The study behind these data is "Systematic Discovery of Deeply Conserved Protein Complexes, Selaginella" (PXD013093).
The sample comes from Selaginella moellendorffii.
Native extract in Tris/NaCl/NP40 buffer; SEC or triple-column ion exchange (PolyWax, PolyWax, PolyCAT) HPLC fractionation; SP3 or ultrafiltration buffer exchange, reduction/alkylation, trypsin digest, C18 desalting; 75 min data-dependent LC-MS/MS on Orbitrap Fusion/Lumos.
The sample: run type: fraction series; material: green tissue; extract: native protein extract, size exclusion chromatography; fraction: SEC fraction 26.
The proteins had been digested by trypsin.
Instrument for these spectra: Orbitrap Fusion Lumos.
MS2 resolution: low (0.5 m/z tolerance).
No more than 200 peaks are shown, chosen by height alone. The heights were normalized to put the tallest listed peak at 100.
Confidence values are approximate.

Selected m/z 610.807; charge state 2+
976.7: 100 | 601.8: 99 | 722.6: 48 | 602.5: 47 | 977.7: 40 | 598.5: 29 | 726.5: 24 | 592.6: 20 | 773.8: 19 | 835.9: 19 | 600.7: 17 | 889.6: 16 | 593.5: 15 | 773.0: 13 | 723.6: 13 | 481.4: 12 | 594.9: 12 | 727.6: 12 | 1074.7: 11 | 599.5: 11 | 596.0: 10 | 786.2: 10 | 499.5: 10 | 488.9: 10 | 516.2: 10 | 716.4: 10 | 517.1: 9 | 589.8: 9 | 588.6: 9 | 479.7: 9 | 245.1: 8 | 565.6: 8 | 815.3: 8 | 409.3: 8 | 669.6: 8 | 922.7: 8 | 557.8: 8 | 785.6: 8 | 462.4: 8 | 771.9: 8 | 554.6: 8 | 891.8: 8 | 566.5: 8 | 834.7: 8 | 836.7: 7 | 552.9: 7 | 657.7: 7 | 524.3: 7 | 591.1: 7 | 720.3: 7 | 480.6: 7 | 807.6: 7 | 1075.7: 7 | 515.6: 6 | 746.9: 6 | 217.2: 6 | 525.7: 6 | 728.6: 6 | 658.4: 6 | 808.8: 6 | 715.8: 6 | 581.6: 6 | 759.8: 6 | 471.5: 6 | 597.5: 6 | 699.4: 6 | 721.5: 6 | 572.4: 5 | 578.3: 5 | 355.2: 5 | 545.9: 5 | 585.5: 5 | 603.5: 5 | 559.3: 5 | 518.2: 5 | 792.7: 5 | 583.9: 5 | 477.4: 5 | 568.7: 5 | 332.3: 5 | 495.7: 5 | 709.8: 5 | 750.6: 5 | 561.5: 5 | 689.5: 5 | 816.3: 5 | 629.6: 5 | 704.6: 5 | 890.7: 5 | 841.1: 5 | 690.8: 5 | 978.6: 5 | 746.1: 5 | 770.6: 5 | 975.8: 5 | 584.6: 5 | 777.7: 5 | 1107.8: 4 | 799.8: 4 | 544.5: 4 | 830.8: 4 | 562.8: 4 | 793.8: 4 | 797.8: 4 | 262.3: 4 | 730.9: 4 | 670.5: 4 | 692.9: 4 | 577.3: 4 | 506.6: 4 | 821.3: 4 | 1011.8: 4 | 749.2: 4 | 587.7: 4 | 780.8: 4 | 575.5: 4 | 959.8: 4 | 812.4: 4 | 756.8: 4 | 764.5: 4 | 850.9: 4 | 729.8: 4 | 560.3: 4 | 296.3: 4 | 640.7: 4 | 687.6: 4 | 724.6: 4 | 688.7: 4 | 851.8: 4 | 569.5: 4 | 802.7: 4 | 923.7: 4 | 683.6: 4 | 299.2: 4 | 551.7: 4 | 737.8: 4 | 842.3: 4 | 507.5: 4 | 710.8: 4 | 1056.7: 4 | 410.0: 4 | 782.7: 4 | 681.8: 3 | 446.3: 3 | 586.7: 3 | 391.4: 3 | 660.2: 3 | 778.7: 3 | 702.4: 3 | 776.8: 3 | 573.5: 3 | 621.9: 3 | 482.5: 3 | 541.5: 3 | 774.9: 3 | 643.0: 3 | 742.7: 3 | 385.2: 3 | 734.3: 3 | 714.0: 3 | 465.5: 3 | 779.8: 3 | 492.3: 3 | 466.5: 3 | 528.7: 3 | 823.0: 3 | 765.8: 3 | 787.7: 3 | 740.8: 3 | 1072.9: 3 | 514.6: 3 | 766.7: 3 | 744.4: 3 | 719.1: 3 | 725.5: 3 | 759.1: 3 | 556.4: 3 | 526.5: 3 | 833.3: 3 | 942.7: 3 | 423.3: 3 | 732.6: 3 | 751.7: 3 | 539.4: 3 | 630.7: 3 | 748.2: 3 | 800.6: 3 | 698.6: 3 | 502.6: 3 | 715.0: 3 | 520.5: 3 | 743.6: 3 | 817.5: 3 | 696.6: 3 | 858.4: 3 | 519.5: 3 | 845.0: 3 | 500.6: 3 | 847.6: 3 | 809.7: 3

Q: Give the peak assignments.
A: 669.6 (y5); 726.5 (y6 +G); 889.6 (y7 +Y); 976.7 (y8 +S); 488.9 (y8²⁺); 245.1 (b2 +LM); 332.3 (b3 +S); 1074.7 (b9); 601.8 (p-H2O²⁺); 670.5 (y5+i); 727.6 (y6+i); 890.7 (y7+i); 977.7 (y8+i); 1075.7 (b9+i)

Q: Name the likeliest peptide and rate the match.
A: {"LMSYGYM[+15.9949]LVK": 0.99}

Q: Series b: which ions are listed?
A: b2, b3 and b9.

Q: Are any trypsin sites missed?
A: No missed cleavages.